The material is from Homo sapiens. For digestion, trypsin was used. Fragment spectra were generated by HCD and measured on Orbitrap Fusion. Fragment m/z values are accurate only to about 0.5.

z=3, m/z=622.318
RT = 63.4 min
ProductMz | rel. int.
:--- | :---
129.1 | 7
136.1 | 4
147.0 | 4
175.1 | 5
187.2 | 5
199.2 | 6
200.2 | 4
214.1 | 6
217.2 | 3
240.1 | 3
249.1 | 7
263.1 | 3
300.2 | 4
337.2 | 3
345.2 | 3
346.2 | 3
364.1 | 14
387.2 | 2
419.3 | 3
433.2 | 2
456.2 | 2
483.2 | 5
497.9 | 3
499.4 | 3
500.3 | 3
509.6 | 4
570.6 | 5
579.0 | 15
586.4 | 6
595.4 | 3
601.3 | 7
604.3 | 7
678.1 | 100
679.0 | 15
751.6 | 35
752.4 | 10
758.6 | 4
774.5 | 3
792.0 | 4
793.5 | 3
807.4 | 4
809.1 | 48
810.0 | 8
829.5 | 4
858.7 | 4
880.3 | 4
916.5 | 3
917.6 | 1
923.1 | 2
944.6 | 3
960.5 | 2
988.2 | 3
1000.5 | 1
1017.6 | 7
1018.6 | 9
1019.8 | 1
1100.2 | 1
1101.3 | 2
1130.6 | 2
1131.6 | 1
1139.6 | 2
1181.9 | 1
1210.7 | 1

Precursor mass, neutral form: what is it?
The expression (m/z − 1.00728) × 3 evaluates to 1863.932 Da.

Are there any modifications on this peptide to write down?
Yes, it is modified: oxidation on M2.

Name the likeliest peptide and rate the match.
TM[Oxidation]DFPTPAAAFRSPLAR (very high)

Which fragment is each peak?
y(1) 175.1, y(4) 456.2, y(11)++ 579.0, y(13)++ 678.1, y(14)++ 751.6, y(15)++ 809.1, b(2) 249.1, b(3) 364.1, y(7)-NH3 829.5, b(3)-H2O 346.2

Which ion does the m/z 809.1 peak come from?
The annotation at m/z 809.1 is y(15)++, which stands for the last 15 residues (DFPTPAAAFRSPLAR), charge 2+.

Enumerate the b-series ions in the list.
b2 and b3.

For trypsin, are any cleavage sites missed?
Missed sites: 1, after R12.